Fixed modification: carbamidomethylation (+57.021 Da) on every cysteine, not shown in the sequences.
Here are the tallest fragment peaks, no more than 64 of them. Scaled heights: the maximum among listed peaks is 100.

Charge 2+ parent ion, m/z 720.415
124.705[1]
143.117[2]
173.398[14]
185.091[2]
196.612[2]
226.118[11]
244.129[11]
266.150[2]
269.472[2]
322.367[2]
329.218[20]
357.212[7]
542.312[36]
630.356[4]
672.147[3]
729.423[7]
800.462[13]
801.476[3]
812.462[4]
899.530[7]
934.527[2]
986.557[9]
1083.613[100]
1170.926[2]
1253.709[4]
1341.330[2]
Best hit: VSGLPSVAVNEVLR (confident)
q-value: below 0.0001; Protein: ATP synthase subunit alpha (atpA, A0A0D8FX63); Residues: 45-58; Protein's organism: Ferrimicrobium acidiphilum; Precursor neutral mass: 1438.815 Da; Termini: one end was not made by the enzyme; Residues the ladder does not order: V1-S2, N10-R14
Peak assignments: y10 at 1083.613, y10^2 at 542.312, a4 at 329.218, y7 at 800.462, b3 at 244.129, b3-H2O at 226.118, y9 at 986.557, y8 at 899.530, y6 at 729.423, b4 at 357.212, y5 at 630.356, y12 at 1253.709, internal PS at 185.091

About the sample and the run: The sample under study is from Ferrimicrobium acidiphilum DSM 19497. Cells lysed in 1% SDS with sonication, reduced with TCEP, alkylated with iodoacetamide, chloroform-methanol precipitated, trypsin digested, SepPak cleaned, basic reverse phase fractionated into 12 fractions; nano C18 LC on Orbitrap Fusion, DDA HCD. Experimental condition: run type: fraction series; strain: DSM 19497; material: cells; fraction: basic reverse phase fraction 11. Peptides were produced with trypsin as the protease. The mass spectrometer used was Orbitrap Fusion, with HCD as the fragmentation method.